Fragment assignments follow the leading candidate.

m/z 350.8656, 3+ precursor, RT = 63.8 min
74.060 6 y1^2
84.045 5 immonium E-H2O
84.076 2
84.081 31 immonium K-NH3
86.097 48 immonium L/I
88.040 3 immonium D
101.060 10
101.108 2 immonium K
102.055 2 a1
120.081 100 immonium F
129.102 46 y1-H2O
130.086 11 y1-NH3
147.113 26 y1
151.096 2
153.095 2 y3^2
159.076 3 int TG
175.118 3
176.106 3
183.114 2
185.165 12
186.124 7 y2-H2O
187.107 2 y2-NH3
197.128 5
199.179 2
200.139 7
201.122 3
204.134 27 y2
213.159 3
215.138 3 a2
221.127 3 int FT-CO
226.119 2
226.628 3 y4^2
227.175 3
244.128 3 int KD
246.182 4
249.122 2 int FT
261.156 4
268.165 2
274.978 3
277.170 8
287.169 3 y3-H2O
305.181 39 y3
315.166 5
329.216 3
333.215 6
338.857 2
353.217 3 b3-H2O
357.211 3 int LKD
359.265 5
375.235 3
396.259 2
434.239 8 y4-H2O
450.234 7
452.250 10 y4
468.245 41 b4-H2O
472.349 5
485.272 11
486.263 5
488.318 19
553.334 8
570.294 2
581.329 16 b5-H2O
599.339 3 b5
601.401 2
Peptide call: ELKDIFTGK 0.99
Mods: none | Calculated monoisotopic mass: 1049.5757 Da | Mass error: -0.7 ppm | Share of listed intensity explained: 74% | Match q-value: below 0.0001 | Residues the ladder does not order: E1-I5

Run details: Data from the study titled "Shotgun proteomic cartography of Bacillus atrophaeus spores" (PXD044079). The sample was taken from Bacillus atrophaeus ATCC 9372. The enzyme used for digestion was trypsin. Measurements were performed with Q Exactive HF as the instrument.